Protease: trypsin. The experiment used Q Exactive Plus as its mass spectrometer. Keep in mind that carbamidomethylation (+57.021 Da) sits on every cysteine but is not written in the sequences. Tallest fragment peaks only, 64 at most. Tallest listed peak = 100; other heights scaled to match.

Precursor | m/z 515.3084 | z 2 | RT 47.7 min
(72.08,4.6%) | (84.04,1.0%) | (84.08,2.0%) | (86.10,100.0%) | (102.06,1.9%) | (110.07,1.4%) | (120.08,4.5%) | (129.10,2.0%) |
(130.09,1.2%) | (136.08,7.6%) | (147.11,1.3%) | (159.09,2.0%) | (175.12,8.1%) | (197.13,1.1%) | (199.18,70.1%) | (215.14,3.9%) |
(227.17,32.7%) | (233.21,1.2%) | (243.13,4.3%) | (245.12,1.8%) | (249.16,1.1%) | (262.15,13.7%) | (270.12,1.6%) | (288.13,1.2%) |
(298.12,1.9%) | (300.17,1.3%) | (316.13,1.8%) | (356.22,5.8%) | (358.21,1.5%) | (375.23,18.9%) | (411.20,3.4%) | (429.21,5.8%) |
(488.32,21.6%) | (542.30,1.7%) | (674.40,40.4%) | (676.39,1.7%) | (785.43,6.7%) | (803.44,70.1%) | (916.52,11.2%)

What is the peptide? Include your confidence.
LLEWLISR (99%)

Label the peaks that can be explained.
{"86.10": "imm. L/I", "199.18": "a2", "803.44": "y6", "674.40": "y5", "227.17": "b2", "488.32": "y4", "375.23": "y3", "262.15": "y2", "916.52": "y7", "175.12": "y1", "785.43": "y6-H2O", "356.22": "b3", "429.21": "int. LEW", "243.13": "int. LE", "215.14": "int. LE-CO", "411.20": "int. LEW-H2O", "159.09": "imm. W", "298.12": "int. EW-H2O", "102.06": "imm. E", "316.13": "int. EW", "245.12": "y2-NH3", "542.30": "b4", "358.21": "y3-NH3", "300.17": "int. WL", "288.13": "int. EW-CO", "84.04": "imm. E-H2O"}

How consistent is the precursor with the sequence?
Theory gives m/z 515.3082; the error is then +0.4 ppm.